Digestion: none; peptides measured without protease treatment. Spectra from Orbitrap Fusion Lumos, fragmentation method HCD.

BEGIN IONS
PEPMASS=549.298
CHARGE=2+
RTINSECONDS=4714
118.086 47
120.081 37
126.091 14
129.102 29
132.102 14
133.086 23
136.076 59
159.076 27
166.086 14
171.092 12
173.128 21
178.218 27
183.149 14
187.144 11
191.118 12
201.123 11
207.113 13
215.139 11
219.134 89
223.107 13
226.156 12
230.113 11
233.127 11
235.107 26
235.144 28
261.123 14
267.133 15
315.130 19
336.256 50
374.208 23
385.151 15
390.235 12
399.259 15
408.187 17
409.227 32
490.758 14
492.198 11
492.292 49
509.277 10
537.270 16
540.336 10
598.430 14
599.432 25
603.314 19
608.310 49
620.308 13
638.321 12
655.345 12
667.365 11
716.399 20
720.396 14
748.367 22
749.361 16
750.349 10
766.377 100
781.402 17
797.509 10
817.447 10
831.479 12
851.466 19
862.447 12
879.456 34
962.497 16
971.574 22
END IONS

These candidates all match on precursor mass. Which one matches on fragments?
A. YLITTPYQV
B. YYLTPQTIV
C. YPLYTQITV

C
Looking at matched b and y ions, we get 2 for A, 3 for B and 8 for C.

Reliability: 0.98
Peak annotations: 118.086 = y1, 136.076 = imm. Y, 201.123 = y2-H2O, 219.134 = y2, 233.127 = a2, 261.123 = b2, 374.208 = b3, 509.277 = a4, 537.270 = b4, 603.314 = int PLYTQ, 620.308 = b5-H2O, 638.321 = b5, 716.399 = int PLYTQI, 748.367 = b6-H2O, 766.377 = b6, 851.466 = a7, 879.456 = b7, 962.497 = b8-H2O